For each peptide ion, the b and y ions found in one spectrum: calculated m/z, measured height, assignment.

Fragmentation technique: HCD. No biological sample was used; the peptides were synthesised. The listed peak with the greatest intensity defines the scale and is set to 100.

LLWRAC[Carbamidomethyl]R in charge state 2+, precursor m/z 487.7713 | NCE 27
'175.119' '100.0' y1
'227.175' '49.8' b2
'374.687' '30.8' y5²⁺
'406.187' '57.4' y3
'569.356' '34.5' b4
'748.367' '10.6' y5
'800.424' '56.2' b6

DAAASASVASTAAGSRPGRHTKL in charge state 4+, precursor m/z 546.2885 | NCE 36
'132.102' '4.5' y1
'187.071' '53.9' b2
'258.108' '38.0' b3
'260.197' '3.0' y2
'329.146' '9.2' b4
'370.216' '1.2' y10³⁺
'416.178' '2.3' b5
'417.574' '2.5' y12³⁺
'480.267' '1.2' y14³⁺
'487.215' '0.9' b6
'498.303' '1.7' y4
'526.310' '2.0' y9²⁺
'554.820' '9.3' y10²⁺
'574.247' '2.1' b7
'590.339' '22.4' y11²⁺
'618.670' '1.1' y19³⁺
'625.857' '34.1' y12²⁺
'642.349' '1.1' y20³⁺
'666.028' '2.5' y21³⁺
'676.381' '39.2' y13²⁺
'684.351' '1.3' b22³⁺
'719.897' '80.4' y14²⁺
'755.416' '100.0' y15²⁺
'804.950' '21.3' y16²⁺
'808.479' '3.1' y7
'848.466' '29.7' y17²⁺
'883.985' '9.1' y18²⁺
'927.501' '5.2' y19²⁺

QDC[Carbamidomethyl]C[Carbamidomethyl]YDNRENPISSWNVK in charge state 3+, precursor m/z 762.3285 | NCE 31
'147.113' '28.5' y1
'244.093' '24.5' b2
'246.181' '19.4' y2
'360.224' '17.9' y3
'404.123' '28.6' b3
'465.756' '18.6' y8²⁺
'546.303' '11.7' y4
'556.698' '6.4' b8²⁺
'621.219' '1.7' b9²⁺
'633.336' '17.5' y5
'665.349' '8.0' y11²⁺
'678.241' '6.3' b10²⁺
'720.367' '100.0' y6
'722.371' '52.8' y12²⁺
'779.884' '42.6' y13²⁺
'833.452' '15.4' y7
'861.416' '35.4' y14²⁺
'930.504' '46.6' y8
'941.431' '27.8' y15²⁺
'1021.446' '31.2' y16²⁺
'1044.547' '6.8' y9
'1078.960' '10.8' y17²⁺
'1112.388' '7.8' b8

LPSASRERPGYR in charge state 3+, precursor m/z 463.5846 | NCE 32
'175.119' '13.2' y1
'211.144' '9.0' b2
'246.632' '2.4' y4²⁺
'298.176' '2.9' b3
'324.682' '12.1' y5²⁺
'389.204' '4.7' y6²⁺
'449.249' '17.0' b8²⁺
'456.245' '2.3' b5
'492.257' '35.3' y4
'510.770' '3.9' y8²⁺
'526.286' '2.6' b10²⁺
'546.289' '5.2' y9²⁺
'589.805' '52.3' y10²⁺
'607.817' '5.4' b11²⁺
'638.331' '100.0' y11²⁺
'741.389' '2.8' b7

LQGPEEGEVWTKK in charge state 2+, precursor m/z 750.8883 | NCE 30
'147.113' '5.9' y1
'242.150' '57.1' b2
'299.171' '19.6' b3
'376.255' '13.5' y3
'562.335' '14.8' y4
'601.806' '18.7' y10²⁺
'630.317' '100.0' y11²⁺
'694.346' '12.8' y12²⁺
'847.467' '28.3' y7
'976.510' '12.8' y8
'1202.605' '16.8' y10
'1259.627' '96.6' y11

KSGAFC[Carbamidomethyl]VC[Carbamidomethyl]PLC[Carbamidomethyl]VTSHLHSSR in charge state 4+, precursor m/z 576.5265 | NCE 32
'175.119' '5.3' y1
'216.134' '1.7' b2
'262.151' '2.5' y2
'326.150' '10.0' b6²⁺
'344.193' '2.9' b4
'349.183' '9.5' y3
'368.696' '3.0' y6²⁺
'375.684' '3.4' b7²⁺
'412.212' '2.8' y7²⁺
'455.699' '1.3' b8²⁺
'462.736' '10.6' y8²⁺
'465.238' '10.5' y12³⁺
'486.242' '16.5' y4
'491.261' '13.3' b5
'504.225' '3.0' b9²⁺
'512.270' '14.4' y9²⁺
'518.582' '7.8' y13³⁺
'592.285' '52.1' y10²⁺
'599.326' '12.7' y5
'648.828' '16.5' y11²⁺
'651.292' '29.3' b6
'697.354' '100.0' y12²⁺
'736.385' '10.0' y6
'750.360' '36.0' b7
'777.369' '19.3' y13²⁺
'823.417' '11.3' y7
'826.903' '2.1' y14²⁺
'910.391' '11.4' b8
'924.465' '25.3' y8
'1023.533' '10.3' y9
'1183.564' '8.2' y10
'1296.648' '2.4' y11

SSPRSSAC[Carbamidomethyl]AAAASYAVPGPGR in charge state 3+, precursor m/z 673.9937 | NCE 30
'175.071' '1.9' b2
'175.119' '4.1' y1
'242.137' '7.8' y5²⁺
'329.193' '3.5' y3
'386.215' '4.7' y4
'417.182' '2.0' b8²⁺
'452.701' '15.8' b9²⁺
'483.267' '100.0' y5
'488.219' '30.5' b10²⁺
'523.738' '17.9' b11²⁺
'559.256' '9.2' b12²⁺
'582.336' '23.4' y6
'602.289' '1.9' b6
'602.772' '4.0' b13²⁺
'653.373' '34.4' y7
'684.304' '2.6' b14²⁺
'719.823' '2.8' b15²⁺
'816.436' '18.0' y8
'833.357' '2.3' b8
'903.468' '24.9' y9
'974.505' '9.4' y10
'975.431' '10.8' b10
'1045.542' '6.9' y11
'1046.468' '9.1' b11
'1116.580' '2.7' y12
'1117.505' '4.8' b12
'1204.537' '2.6' b13

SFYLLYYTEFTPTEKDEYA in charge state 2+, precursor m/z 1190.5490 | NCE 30
'235.108' '33.3' b2
'253.118' '12.7' y2
'398.171' '100.0' b3
'511.255' '50.7' b4
'624.339' '22.2' b5
'625.283' '19.5' y5
'754.325' '6.4' y6
'787.403' '12.2' b6
'855.373' '3.8' y7
'935.425' '4.3' y15²⁺
'950.466' '5.4' b7
'952.426' '62.0' y8
'1053.474' '18.1' y9
'1200.542' '10.7' y10
'1329.584' '8.4' y11
'1430.632' '12.2' y12
'1593.696' '12.2' y13
'1756.759' '7.3' y14
'1869.843' '2.8' y15

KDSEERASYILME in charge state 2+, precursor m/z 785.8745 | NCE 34
'148.060' '70.7' y1
'244.129' '11.2' b2
'279.101' '73.5' y2
'392.185' '4.9' y3
'452.212' '7.6' b8²⁺
'533.744' '59.1' b9²⁺
'590.286' '100.0' b10²⁺
'646.828' '64.7' b11²⁺
'712.348' '17.1' b12²⁺
'745.348' '8.8' b6
'816.385' '4.8' b7
'903.417' '5.9' b8
'1066.480' '35.8' b9
'1179.564' '49.1' b10
'1292.648' '27.6' b11
'1327.620' '8.3' y11
'1442.647' '10.1' y12